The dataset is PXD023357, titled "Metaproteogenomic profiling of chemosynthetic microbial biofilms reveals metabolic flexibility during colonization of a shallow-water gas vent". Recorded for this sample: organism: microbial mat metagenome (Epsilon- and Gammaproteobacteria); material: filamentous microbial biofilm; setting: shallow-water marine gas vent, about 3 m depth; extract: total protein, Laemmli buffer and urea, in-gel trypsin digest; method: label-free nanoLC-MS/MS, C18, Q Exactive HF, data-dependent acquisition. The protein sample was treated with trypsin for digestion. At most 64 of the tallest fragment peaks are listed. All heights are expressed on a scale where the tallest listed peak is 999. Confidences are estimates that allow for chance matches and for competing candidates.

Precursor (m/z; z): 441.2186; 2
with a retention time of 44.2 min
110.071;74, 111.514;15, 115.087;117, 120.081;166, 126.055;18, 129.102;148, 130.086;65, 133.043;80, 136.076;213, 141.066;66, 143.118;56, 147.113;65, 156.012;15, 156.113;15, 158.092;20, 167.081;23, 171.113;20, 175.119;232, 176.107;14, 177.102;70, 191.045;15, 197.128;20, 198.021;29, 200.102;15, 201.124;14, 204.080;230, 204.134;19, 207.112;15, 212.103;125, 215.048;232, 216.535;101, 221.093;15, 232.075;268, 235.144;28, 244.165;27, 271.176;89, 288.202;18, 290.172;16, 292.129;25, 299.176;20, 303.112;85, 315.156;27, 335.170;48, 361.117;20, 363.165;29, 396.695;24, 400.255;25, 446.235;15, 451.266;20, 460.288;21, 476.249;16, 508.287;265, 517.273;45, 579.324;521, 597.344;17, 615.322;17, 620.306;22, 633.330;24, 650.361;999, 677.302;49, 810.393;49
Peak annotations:
mz,ion
133.04,imm C(cam)
136.08,imm Y
158.09,y1-NH3
175.12,y1
200.10,internal AAG
204.08,a2
221.09,internal GY
232.08,b2
271.18,y2-NH3
288.20,y2
292.13,internal AGY
303.11,b3
363.17,internal AAGY
451.27,y3
508.29,y4
579.32,y5
633.33,y6-NH3
650.36,y6
810.39,y7
Candidate sequences:
- AC[Carbamidomethyl]AAGYIR (99%)
Modified residues: carbamidomethylation on C2
Theoretical neutral mass: 880.4225 Da
Precursor error: +0.1 ppm
Backbone bonds with an ion: 7 of 7
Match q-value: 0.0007
Observed mass: 880.423 Da